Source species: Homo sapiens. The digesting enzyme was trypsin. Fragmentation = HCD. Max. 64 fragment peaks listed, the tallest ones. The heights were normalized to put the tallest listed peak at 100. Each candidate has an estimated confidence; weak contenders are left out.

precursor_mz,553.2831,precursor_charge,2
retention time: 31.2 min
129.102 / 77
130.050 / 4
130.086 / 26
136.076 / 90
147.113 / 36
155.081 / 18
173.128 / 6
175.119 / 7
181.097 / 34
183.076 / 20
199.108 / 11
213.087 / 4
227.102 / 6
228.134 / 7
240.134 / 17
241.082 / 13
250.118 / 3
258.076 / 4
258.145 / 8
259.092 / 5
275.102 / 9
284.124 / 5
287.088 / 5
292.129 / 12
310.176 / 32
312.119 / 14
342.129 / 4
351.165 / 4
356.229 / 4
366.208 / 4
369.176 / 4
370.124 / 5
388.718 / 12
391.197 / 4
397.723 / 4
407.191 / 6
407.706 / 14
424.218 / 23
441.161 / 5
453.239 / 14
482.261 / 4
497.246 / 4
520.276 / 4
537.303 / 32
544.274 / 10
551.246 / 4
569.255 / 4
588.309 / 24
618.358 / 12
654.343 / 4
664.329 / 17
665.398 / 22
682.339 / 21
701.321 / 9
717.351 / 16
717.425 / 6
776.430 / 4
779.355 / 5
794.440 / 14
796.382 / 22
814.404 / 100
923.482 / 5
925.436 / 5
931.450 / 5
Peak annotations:
y1 +K	147.113
y2 +Y	310.176
y3 +N	424.218
y4 +L	537.303
y5 +K	665.398
y6 +E	794.440
y6^2+	397.723
y7 +E	923.482
b2 +(pyro)-QA	183.076
b3 +E	312.119
b4 +E	441.161
b5 +K	569.255
b6 +L	682.339
b7 +N	796.382
y1-H2O	129.102
y1-NH3	130.086
y3-NH3	407.191
y4-NH3	520.276
y6-H2O	776.430
y6-H2O^2+	388.718
y7-H2O^2+	453.239
b5-H2O	551.246
b6-H2O	664.329
b7-NH3	779.355
a2	155.081
a3	284.124
a6	654.343
parent-H2O^2+	544.274
internal LN	228.134
internal EK-H2O	240.134
internal EE-H2O	241.082
internal EK	258.145
internal EE	259.092
internal KLN	356.229
internal LNY	391.197
immonium Y	136.076
Sequence: (pyro)-QAEEKLNYK, 99%
Modifications: cyclisation to pyroglutamate on the N-terminus
Molecular formula: C49H76N12O17
Precursor mass error: +5.9 ppm
Observed mass: 1104.552 Da
Residues the ladder does not order: Q1-A2